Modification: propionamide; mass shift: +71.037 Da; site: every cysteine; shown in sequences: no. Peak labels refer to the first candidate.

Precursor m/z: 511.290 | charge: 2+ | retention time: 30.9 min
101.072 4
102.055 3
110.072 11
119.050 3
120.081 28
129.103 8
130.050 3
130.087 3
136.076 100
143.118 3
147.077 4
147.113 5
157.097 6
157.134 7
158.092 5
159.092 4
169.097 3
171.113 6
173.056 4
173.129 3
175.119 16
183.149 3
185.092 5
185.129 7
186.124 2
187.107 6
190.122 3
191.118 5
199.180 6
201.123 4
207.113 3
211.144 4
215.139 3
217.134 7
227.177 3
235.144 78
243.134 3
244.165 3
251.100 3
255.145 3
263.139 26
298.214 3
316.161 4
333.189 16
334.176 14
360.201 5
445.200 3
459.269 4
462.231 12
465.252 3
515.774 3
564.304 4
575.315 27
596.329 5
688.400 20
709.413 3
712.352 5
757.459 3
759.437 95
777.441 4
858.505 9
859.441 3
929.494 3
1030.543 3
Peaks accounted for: y1 at 175.12; y3 at 333.19; y4 at 462.23; y5 at 575.32; y6 at 688.40; y7 at 759.44; y8 at 858.51; b2 at 263.14; b3 at 334.18; y1-NH3 at 158.09; y4-NH3 at 445.20; a2 at 235.14; int. VA-CO at 143.12; int. AL-CO at 157.13; int. VA at 171.11; int. AL at 185.13; int. LL-CO at 199.18; int. LE-CO at 215.14; int. LL at 227.18; int. LE at 243.13; int. ALL at 298.21; E immonium at 102.06; Y immonium at 136.08
Hits:
- YVALLEGTR, 99%
Formula: C46H76N12O14; Explained intensity: 71%; Bond coverage: 7 of 8; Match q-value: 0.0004

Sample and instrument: The protease here was trypsin. Spectrometer: Q Exactive.